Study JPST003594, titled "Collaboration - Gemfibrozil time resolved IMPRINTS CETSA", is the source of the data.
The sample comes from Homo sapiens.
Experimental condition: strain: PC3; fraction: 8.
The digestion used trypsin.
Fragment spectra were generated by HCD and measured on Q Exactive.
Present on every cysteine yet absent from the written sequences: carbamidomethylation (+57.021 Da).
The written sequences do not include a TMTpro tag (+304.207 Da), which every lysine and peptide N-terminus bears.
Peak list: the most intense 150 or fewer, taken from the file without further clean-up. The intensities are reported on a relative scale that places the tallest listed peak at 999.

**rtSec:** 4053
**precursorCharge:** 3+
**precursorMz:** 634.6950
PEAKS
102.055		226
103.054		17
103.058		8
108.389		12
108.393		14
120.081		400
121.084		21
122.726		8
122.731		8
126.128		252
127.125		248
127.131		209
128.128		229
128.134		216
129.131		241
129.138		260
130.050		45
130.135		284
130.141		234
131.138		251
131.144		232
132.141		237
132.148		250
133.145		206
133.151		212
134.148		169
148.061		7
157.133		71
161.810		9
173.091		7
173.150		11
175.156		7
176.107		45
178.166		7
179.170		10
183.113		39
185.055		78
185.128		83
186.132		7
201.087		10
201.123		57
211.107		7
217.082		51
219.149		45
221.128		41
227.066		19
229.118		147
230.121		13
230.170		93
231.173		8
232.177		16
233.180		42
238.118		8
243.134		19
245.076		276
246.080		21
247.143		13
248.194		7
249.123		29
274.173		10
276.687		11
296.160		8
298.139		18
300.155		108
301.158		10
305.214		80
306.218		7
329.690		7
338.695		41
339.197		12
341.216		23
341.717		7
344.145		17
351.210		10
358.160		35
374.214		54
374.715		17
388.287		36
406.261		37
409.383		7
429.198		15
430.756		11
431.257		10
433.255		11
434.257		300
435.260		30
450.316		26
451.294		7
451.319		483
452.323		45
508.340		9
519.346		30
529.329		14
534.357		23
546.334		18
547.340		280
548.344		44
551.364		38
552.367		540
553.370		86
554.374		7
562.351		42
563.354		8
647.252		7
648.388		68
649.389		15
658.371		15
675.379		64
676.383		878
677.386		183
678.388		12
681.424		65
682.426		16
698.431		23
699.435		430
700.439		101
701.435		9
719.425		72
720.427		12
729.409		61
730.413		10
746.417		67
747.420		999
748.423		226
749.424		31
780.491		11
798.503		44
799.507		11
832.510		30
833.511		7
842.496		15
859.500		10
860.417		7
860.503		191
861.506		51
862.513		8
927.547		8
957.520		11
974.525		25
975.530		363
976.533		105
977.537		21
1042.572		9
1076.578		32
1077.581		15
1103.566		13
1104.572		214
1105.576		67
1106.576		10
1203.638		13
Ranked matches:
  ELEALDEVFTK 99%
PTMs: only the fixed ones; Precursor error: -0.6 ppm; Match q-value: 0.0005; Protein: Neudesin (NENF, Q9UMX5); Position in protein: 121-131; Measured neutral mass: 1901.063 Da; Residues the ladder does not order: none
Identified fragments: imm. E (102.055), imm. E M+1 (103.058), imm. F (120.081), imm. F M+1 (121.084), reporter (126.128), reporter (127.125), reporter (127.131), reporter (128.128), reporter (128.134), reporter (129.131), reporter (129.138), reporter (130.135), reporter (130.141), reporter (131.138), reporter (131.144), reporter (132.141), reporter (132.148), reporter (133.145), reporter (133.151), reporter (134.148), int AL-CO (157.133), int EA-CO (173.091), int AL (185.128), int AL M+1 (186.132), int EA (201.087), int LD-CO (201.123), int DE-CO (217.082), int VF-CO (219.149), int FT-CO (221.128), int DE-H2O (227.066), int LD (229.118), int LD M+1 (230.121), int LE (243.134), int DE (245.076), int DE M+1 (246.080), int VF (247.143), int FT (249.123), y2^2 (276.687), int ALD (300.155), int ALD M+1 (301.158), tag ion (305.214), tag ion M+1 (306.218), y3-H2O^2 (341.216), y3-H2O^2 M+1 (341.717), int DEV (344.145), int LDE (358.160), a1 (406.261), int EALD (429.198), b1 (434.257), b1 M+1 (435.260), y1 (451.319), y1 M+1 (452.323), a2 (519.346), b2-H2O (529.329), y2-H2O (534.357), b2 (547.340), b2 M+1 (548.344), y2 (552.367), y2 M+1 (553.370), y2 M+2 (554.374), a3 (648.388), a3 M+1 (649.389), b3-H2O (658.371), b3 (676.383), b3 M+1 (677.386), b3 M+2 (678.388), y3-H2O (681.424), y3-H2O M+1 (682.426), y3 (699.435), y3 M+1 (700.439), a4 (719.425), a4 M+1 (720.427), b4-H2O (729.409), b4-H2O M+1 (730.413), b4 (747.420), b4 M+1 (748.423), b4 M+2 (749.424), y4-H2O (780.491), y4 (798.503), y4 M+1 (799.507), a5 (832.510), a5 M+1 (833.511), b5-H2O (842.496), b5 (860.503), b5 M+1 (861.506), b5 M+2 (862.513), y5 (927.547), b6-H2O (957.520), b6 (975.530), b6 M+1 (976.533), b6 M+2 (977.537), y6 (1042.572), a7 (1076.578), a7 M+1 (1077.581), b7 (1104.572), b7 M+1 (1105.576), b7 M+2 (1106.576), b8 (1203.638)